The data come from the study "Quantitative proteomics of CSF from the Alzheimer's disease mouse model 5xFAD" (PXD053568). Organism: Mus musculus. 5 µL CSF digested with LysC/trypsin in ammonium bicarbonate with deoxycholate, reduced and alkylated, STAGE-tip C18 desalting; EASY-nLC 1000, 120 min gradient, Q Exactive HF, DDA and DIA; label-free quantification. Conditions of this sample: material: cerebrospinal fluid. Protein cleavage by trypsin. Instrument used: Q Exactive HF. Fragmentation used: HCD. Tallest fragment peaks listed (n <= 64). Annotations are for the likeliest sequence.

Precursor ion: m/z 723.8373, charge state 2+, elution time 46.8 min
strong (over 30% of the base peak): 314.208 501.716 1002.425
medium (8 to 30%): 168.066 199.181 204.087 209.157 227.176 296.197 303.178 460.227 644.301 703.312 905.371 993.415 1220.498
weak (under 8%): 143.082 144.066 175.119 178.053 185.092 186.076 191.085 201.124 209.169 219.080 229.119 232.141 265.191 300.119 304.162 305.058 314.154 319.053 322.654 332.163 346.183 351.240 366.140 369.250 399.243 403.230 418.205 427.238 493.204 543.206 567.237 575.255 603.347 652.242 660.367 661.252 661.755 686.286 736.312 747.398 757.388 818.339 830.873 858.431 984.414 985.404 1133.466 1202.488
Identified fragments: 175.119 [y_1]; 232.141 [y_2]; 346.183 [y_3]; 460.227 [y_4]; 575.255 [y_5]; 703.312 [y_6]; 818.339 [y_7]; 905.371 [y_8]; 1002.425 [y_9]; 501.716 [y_9^2]; 1133.466 [y_10]; 567.237 [y_10^2]; 1220.498 [y_11]; 227.176 [b_2]; 314.208 [b_3]; 686.286 [y_6-NH3]; 984.414 [y_9-H2O]; 985.404 [y_9-NH3]; 493.204 [y_9-NH3^2]; 1202.488 [y_11-H2O]; 296.197 [b_3-H2O]; 427.238 [b_4-H2O]; 199.181 [a_2]; 185.092 [internal-PS]; 191.085 [internal-SM-CO]; 201.124 [internal-LS]; 219.080 [internal-SM]; 300.119 [internal-PSD]; 314.154 [internal-LSM-H2O]; 332.163 [internal-LSM]; 543.206 [internal-PSDQD]
Possible peptides:
1) LLSMPSDQDNNGR - 0.99
PTMs: none
Molecular formula: C57H95N19O23S
Theoretical neutral mass: 1445.6569 Da
Precursor mass error: +2.2 ppm
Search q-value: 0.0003
Observed mass: 1445.660 Da
Termini: one end was not made by the enzyme
Residues the ladder does not order: none